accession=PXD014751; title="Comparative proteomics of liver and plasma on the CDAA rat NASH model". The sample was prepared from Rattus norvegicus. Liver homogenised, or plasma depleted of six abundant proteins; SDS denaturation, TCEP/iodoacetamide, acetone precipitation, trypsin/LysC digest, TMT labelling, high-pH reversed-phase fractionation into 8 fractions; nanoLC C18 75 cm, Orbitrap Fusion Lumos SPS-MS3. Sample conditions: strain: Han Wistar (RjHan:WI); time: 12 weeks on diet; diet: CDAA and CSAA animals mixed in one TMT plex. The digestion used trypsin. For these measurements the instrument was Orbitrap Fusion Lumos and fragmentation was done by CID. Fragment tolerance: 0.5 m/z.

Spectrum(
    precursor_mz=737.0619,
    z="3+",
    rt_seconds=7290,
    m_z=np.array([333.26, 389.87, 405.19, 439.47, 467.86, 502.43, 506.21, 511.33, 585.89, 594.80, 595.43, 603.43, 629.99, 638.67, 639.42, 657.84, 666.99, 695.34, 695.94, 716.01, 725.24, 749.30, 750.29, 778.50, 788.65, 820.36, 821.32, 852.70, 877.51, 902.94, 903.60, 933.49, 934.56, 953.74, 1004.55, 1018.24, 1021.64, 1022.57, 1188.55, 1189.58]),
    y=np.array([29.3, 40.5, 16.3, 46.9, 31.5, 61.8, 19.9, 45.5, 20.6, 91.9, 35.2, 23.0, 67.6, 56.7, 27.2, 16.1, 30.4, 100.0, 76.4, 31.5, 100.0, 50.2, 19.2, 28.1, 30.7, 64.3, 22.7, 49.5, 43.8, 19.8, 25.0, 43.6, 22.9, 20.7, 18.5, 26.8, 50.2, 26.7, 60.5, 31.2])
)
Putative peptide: (tmt)-HANLLVGSPSALADQTTER
Estimated probability: 99%
Mods: a TMT 6/10/11-plex tag on the N-terminus; Explained intensity: 72%; Observed mass: 2208.164 Da; Residues the ladder does not order: H1-L4, P9-S10
Fragment annotation: 333.26 b4^2, 389.87 b5^2, 405.19 y3, 439.47 b6^2, 467.86 b7^2, 506.21 y4, 511.33 b8^2, 585.89 y11-H2O^2, 594.80 y11^2, 603.43 b10^2, 638.67 y12^2 or b11^2, 657.84 y13-H2O^2, 666.99 y13^2, 695.34 b12^2, 749.30 y6, 750.29 y6 isotope, 778.50 b5, 788.65 b14^2, 820.36 y7, 821.32 y7 isotope, 852.70 b15^2, 877.51 b6, 902.94 b16^2, 933.49 y8, 953.74 b17^2, 1004.55 y9 or b8-NH3, 1018.24 b18^2, 1021.64 b8, 1022.57 b8 isotope, 1188.55 y11, 1189.58 y11 isotope